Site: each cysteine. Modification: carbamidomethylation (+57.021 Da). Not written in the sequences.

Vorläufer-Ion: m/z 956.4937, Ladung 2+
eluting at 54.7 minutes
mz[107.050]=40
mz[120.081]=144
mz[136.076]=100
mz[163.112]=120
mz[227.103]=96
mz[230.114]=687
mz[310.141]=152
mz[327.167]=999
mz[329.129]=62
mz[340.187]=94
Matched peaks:
230.114 → y(2)
327.167 → y(3)
329.129 → b(3)
310.141 → y(3)-NH3
227.103 → int(PE)
340.187 → int(PEL)
120.081 → imm(F)
Candidate sequences:
1) CPAPELLGGPSVFIFPPN (60%)
2) another sequence or form (40%)
Observed mass: 1910.973 Da

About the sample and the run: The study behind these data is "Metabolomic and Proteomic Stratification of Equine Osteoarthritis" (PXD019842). The material is from Equus caballus. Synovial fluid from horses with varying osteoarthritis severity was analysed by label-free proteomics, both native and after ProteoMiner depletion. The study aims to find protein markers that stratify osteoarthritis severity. Experimental condition: material: synovial fluid; extract: native (no depletion). The digestion used trypsin. The mass spectrometer used for acquisition was Q Exactive.